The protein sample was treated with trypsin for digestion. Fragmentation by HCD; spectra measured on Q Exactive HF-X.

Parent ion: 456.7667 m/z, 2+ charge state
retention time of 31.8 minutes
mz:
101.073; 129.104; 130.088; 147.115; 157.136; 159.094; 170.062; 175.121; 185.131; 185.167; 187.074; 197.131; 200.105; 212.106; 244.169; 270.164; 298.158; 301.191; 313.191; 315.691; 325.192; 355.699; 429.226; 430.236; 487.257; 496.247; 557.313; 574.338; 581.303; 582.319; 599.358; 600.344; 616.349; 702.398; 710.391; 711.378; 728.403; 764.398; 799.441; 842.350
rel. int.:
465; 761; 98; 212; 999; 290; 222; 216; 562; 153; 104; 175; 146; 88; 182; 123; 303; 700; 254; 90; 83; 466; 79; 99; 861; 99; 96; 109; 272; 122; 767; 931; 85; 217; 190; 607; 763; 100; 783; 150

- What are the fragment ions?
  147.115: y1; 244.169: y2; 301.191: y3; 430.236: y4; 487.257: y5; 600.344: y6; 728.403: y7; 799.441: y8; 185.131: b2; 313.191: b3; 129.104: y1-18; 130.088: y1-17; 710.391: y7-18; 711.378: y7-17; 355.699: y7-18(2+); 157.136: a2; 187.074: internal-GE; 200.105: internal-AQ; 101.073: imm Q

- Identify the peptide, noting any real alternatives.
  LAQLGEGPK (prob. 0.99)

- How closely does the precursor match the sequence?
  Since the calculated m/z is 456.7611, the error works out to +12.3 ppm.